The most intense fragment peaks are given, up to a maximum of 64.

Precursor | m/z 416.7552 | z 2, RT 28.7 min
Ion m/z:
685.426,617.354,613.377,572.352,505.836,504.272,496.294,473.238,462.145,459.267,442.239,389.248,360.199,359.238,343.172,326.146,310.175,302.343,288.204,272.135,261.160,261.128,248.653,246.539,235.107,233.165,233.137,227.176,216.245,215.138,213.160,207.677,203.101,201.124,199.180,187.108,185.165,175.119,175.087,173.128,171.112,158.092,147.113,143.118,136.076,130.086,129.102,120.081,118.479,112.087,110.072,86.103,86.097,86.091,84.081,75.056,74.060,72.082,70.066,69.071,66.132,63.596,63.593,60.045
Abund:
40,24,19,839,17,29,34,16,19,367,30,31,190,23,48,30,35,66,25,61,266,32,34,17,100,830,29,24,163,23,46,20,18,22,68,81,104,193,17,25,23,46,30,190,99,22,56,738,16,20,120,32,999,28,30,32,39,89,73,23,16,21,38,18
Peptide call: FIIVANR
Estimated probability: 0.99
Mods: none | Molecular formula: C39H65N11O9 | Monoisotopic mass: 831.4967 Da | Explained intensity: 75% | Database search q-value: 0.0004 | Taxon: Giardia duodenalis
Marked peaks: 175.12 is y1 | 360.20 is y3 | 459.27 is y4 | 572.35 is y5 | 261.16 is b2 | 158.09 is y1-NH3 | 272.14 is y2-NH3 | 343.17 is y3-NH3 | 442.24 is y4-NH3 | 233.17 is a2 | 143.12 is internal VA-CO | 171.11 is internal VA | 185.17 is internal IV-CO | 199.18 is internal II-CO | 213.16 is internal IV | 227.18 is internal II | 72.08 is imm. V | 86.10 is imm. L/I | 112.09 is imm. R-NH3 | 120.08 is imm. F

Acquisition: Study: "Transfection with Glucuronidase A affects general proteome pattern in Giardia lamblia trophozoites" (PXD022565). Source species: Giardia duodenalis assemblage B. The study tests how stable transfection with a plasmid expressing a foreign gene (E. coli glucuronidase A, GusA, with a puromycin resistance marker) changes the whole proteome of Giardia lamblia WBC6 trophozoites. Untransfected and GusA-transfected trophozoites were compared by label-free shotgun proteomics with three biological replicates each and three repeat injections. Experimental condition: strain: WBC6; material: trophozoites; genotype: wild type (untransfected); medium: modified TYI-S-33. Proteolysis: trypsin. Run on Q Exactive HF, fragmented with HCD.